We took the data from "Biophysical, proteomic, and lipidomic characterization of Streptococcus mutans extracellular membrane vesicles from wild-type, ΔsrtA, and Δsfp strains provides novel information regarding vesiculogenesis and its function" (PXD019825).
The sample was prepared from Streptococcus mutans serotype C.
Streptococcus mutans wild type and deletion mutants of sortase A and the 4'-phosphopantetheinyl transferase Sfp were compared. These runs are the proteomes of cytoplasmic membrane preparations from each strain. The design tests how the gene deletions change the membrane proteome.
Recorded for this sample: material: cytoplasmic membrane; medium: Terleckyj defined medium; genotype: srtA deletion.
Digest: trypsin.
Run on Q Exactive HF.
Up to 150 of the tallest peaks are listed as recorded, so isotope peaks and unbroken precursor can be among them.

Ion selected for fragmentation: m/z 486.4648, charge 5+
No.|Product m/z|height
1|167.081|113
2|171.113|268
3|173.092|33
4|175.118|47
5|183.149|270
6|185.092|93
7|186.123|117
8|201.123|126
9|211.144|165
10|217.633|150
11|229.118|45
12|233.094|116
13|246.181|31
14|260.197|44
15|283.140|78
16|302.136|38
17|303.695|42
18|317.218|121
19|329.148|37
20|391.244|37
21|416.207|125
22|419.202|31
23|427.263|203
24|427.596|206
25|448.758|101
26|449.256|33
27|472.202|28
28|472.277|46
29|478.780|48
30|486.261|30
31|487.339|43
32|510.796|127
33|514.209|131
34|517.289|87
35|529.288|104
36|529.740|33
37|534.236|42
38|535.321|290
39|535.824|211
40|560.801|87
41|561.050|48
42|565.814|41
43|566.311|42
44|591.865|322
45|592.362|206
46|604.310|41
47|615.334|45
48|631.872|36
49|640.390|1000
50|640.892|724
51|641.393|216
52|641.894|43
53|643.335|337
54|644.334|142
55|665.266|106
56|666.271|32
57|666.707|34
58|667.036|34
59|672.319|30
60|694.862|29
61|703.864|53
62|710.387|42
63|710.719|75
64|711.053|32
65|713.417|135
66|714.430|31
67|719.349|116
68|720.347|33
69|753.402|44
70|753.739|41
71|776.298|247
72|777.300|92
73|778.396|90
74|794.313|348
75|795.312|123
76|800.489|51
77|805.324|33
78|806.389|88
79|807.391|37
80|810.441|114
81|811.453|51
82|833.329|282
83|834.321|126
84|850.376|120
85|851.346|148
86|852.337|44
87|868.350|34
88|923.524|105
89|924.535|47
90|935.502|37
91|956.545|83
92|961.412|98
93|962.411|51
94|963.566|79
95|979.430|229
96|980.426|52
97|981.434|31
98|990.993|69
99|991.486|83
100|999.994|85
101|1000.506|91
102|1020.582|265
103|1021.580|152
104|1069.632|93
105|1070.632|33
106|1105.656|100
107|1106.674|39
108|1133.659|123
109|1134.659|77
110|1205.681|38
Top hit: AVEMDRFN(deam)GKPLISRPVAEGIK
Match confidence: medium, 75%
Other possibilities: AVEMDR(cit)FNGKPLISRPVAEGIK (very low, 10%)
The fragments leave the site open.
Neutral mass: 2427.288 Da
Annotated peaks for the first candidate: 260.197 y_2+, 317.218 y_3+, 713.417 y_7+, 956.545 y_9+, 478.780 y_9++, 1069.632 y_10+, 535.321 y_10++, 591.865 y_11++, 640.390 y_12++, 427.263 y_12+++, 666.707 y_18+++, 710.387 y_19+++, 753.402 y_20+++, 171.113 b_2+, 416.207 b_11+++, 631.872 y_12-NH3++, 419.202 int. DRF, 427.596 y_12+++ M+1, 535.824 y_10++ M+1, 592.362 y_11++ M+1, 640.892 y_12++ M+1, 641.393 y_12++ M+2, 641.894 y_12++ M+3, 667.036 y_18+++ M+1, 710.719 y_19+++ M+1, 711.053 y_19+++ M+2, 753.739 y_20+++ M+1, 1070.632 y_10+ M+1